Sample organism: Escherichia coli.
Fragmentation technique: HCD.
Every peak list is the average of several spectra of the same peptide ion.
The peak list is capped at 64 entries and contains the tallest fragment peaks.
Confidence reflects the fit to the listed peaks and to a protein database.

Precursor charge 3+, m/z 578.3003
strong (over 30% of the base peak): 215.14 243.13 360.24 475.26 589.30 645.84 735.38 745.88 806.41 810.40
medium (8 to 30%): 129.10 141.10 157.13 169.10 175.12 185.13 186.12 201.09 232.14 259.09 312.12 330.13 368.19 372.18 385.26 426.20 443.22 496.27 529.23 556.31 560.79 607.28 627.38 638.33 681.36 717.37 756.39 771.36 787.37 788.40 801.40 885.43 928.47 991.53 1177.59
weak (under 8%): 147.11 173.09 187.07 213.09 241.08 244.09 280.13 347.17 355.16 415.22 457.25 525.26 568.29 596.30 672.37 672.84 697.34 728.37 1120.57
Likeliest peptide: IEEALGEK(cm)APYNGRK (prob. 99%)
Modified residues: carboxymethylation on K8; Chemical formula: C75H121N21O26; Share of listed intensity explained: 61%; Cleavages seen: 9 of 14; Source protein: Enolase (eno, P0A6P9); Protein positions: 412-426; Organism: Escherichia coli; Order not shown by the fragments: K8-N12, G13-R14
Assigned peaks: 215.14 (a2) | 243.13 (b2) | 589.30 (y10(2+)) | 360.24 (y3) | 745.88 (y13(2+)) | 810.40 (y14(2+)) | 645.84 (y11(2+)) | 681.36 (y12(2+)) | 443.22 (EEAL internal) | 372.18 (b3) | 1177.59 (y10) | 330.13 (EEA internal) | 496.27 (y8(2+)) | 801.40 (y14-H2O(2+)) | 991.53 (y8) | 201.09 (EA internal) | 157.13 (AL-CO internal) | 169.10 (AP internal) | 259.09 (EE internal) | 185.13 (AL internal) | 129.10 (y1-H2O) | 717.37 (y6-NH3) | 560.79 (y9(2+)) | 788.40 (y7-NH3) | 141.10 (AP-CO internal) | 312.12 (EEA-H2O internal) | 241.08 (EE-H2O internal) | 457.25 (y4-NH3) | 173.09 (EA-CO internal) | 187.07 (GE internal) | 147.11 (y1) | 1120.57 (y9)